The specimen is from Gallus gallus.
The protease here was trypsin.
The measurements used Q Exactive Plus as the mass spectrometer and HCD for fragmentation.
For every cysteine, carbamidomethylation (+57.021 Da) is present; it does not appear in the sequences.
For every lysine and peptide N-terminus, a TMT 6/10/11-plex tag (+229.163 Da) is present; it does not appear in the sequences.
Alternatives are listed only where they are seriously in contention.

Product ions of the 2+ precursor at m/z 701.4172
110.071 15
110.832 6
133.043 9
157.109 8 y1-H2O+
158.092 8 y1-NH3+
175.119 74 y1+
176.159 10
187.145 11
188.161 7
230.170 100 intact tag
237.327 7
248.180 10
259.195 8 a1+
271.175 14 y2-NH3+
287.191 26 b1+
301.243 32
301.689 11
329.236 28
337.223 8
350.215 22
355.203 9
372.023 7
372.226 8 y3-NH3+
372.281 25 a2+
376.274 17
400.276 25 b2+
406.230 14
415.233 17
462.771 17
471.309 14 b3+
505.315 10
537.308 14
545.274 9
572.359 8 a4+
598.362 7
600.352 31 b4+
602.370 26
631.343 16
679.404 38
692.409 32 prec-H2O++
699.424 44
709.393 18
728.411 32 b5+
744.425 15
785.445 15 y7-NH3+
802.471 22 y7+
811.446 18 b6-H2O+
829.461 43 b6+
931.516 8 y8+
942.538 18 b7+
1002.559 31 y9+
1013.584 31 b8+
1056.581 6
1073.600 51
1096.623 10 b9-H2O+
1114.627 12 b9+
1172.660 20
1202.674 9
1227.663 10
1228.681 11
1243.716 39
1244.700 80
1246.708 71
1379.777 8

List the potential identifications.
GIAEQTIATLR, probability 0.99
Likely also present: LCQLCQGSGGIPPEK/3 at m/z 701.38, with 376.274 = y1+ | 505.315 = y2+ | 602.370 = y3+ | 631.343 = b3+ | 699.424 = y4+ | 744.425 = b4+